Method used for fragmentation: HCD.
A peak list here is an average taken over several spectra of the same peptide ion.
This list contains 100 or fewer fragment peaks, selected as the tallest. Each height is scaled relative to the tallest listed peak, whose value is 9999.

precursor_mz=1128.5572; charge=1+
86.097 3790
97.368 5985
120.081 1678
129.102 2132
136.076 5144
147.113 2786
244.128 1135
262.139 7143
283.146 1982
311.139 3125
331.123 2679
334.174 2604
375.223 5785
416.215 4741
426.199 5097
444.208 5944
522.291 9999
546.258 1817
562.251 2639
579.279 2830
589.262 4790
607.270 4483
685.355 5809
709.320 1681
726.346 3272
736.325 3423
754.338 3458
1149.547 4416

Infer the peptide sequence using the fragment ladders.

Since the precursor at m/z 1128.5572 has charge 1+, its neutral mass is 1127.550 Da.

y ions, from the C-terminus, starting at water plus a proton (19.018):
y1 147.113: +128.095 = K
y2 262.139: +115.026 = D
y3 375.223: +113.084 = L/I
y4 522.291: +147.068 = F
y5 685.355: +163.064 = Y
From: last y ion; to: whole peptide (MH+); difference: 443.20 = a gap, not read here

The b series is read from the N-terminus and starts from a proton (1.007):
b? 331.123: +330.116 = a gap, not read here
b? 444.208: +113.085 = L/I
b? 607.270: +163.062 = Y
b? 754.338: +147.068 = F
From the final b ion to the whole peptide (MH+ minus water): 356.21 = a gap, not read here

Reading, N- to C-terminus: (330.116 Da)LYFLDK (unresolved stretches are given as masses). Leu and Ile weigh the same, so both are written L.

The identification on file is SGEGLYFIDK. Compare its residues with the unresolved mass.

The gap of 330.116 is SGEG, calculated 330.118.
The peptide's calculated mass is 1127.550 Da.

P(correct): 0.99
Assigned peaks: y4 (522.291); y2 (262.139); b5 (444.208); y5 (685.355); y3 (375.223); immonium Y (136.076); b5-H2O (426.199); b6-H2O (589.262); a5 (416.215); b6 (607.270); immonium L/I (86.097); b7 (754.338); b7-H2O (736.325); a7 (726.346); int. YF (311.139); a6 (579.279); y1 (147.113); b4 (331.123); int. GLY (334.174); y1-H2O (129.102); int. YF-CO (283.146); immonium F (120.081); y2-H2O (244.128)